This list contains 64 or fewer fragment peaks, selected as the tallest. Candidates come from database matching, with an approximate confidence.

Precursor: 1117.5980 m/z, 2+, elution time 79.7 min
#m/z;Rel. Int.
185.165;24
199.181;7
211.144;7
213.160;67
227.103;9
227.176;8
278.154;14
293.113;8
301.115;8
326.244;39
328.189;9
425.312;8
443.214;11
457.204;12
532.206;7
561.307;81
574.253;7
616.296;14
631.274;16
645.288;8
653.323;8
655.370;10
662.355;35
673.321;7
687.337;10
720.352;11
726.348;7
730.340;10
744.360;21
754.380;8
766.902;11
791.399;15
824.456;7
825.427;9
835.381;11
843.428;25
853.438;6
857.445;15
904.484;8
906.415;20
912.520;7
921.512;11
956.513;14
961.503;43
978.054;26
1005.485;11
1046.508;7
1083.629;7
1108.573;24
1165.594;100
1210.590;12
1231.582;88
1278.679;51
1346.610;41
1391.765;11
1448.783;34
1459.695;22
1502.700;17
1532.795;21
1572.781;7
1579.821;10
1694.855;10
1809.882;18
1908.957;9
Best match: VLIVDDMGLLGFGLETPSVMK
Confidence: 0.99
Molecular formula: C101H168N22O30S2; Error: +3.4 ppm; Share of listed intensity explained: 56%; Bond coverage: 16 of 20; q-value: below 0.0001; Protein: ABC transporter substrate-binding protein (GPY51_01920, A0A6L9JFC8); Residues: 242-262; Stretches of unproven order: V1-L2, P17-V19, M20-K21
Peak labels: 278.15 = y2, 561.31 = y5, 662.36 = y6, 791.40 = y7, 904.48 = y8, 961.50 = y9, 1108.57 = y10, 1165.59 = y11, 1278.68 = y12, 1391.77 = y13, 1448.78 = y14, 1579.82 = y15, 1694.86 = y16, 1809.88 = y17, 1908.96 = y18, 213.16 = b2, 326.24 = b3, 425.31 = b4, 655.37 = b6, 843.43 = b8, 956.51 = b9, 185.17 = a2, 199.18 = int. LI-CO, 227.18 = int. LI, 328.19 = int. IVD, 443.21 = int. IVDD

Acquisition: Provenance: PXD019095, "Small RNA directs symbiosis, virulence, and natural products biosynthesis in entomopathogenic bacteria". The analysed material came from Photorhabdus laumondii. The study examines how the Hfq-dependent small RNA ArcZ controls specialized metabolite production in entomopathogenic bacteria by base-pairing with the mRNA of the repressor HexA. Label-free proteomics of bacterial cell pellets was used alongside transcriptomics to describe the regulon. Cell pellets lysed in deoxycholate buffer, reduced with TCEP, alkylated with chloroacetamide, trypsin digested, desalted on C18 spin columns; nanoLC C18 30 min gradient on Q Exactive Plus, label-free quantification. Digestion: trypsin.